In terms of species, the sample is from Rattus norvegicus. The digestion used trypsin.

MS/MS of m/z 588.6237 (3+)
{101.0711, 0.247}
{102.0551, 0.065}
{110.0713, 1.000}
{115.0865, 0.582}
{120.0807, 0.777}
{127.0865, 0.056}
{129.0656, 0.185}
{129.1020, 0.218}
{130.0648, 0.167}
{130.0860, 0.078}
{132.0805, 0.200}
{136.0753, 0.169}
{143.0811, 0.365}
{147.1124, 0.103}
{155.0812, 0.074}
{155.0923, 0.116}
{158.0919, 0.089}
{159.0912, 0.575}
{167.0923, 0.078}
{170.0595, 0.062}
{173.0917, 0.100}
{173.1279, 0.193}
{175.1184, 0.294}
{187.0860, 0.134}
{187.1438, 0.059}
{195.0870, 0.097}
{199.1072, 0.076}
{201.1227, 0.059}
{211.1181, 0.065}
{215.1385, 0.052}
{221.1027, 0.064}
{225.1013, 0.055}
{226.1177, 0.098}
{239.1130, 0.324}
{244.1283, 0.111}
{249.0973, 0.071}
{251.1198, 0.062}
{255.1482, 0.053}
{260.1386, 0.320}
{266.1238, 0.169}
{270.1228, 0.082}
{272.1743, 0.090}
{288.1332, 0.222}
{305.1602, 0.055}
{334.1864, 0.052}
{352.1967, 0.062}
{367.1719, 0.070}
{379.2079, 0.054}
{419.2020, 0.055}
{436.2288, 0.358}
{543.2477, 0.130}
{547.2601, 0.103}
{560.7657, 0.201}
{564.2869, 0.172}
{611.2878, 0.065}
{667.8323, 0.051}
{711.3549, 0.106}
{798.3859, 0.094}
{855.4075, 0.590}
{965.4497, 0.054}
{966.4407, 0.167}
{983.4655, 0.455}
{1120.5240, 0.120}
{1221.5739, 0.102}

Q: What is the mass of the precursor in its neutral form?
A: 1762.849 Da, i.e. (m/z − 1.00728) × 3.

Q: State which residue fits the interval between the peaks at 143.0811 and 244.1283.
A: The distance between the peaks is 101.0472, which fits the residue mass of threonine (T), 101.0477.

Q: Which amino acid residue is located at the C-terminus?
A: R, that is, arginine.

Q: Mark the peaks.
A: 175.12 (y1) | 379.21 (y3) | 436.23 (y4) | 564.29 (y5) | 711.35 (y6) | 798.39 (y7) | 855.41 (y8) | 983.47 (y9) | 1120.52 (y10) | 560.77 (y10++) | 1221.57 (y11) | 611.29 (y11++) | 667.83 (y12++) | 143.08 (b2) | 244.13 (b3) | 158.09 (y1-NH3) | 305.16 (y2-NH3) | 419.20 (y4-NH3) | 547.26 (y5-NH3) | 965.45 (y9-H2O) | 966.44 (y9-NH3) | 226.12 (b3-H2O) | 115.09 (a2) | 155.08 (internal-AT-H2O) | 173.09 (internal-AT) | 187.14 (internal-LT-CO) | 211.12 (internal-TH-CO) | 215.14 (internal-LT) | 221.10 (internal-TH-H2O) | 239.11 (internal-TH) | 260.14 (internal-TW-CO) | 266.12 (internal-HQ) | 270.12 (internal-TW-H2O) | 288.13 (internal-TW) | 334.19 (internal-LTH-H2O) | 352.20 (internal-LTH) | 367.17 (internal-THQ) | 101.07 (imm Q) | 110.07 (imm H) | 120.08 (imm F) | 159.09 (imm W)

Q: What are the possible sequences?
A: AATWLTHQGSFQGGFR
Probability: 99%

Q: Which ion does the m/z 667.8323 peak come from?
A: The identity of the m/z 667.8323 peak is y12++: the last 12 residues (LTHQGSFQGGFR), charge 2+.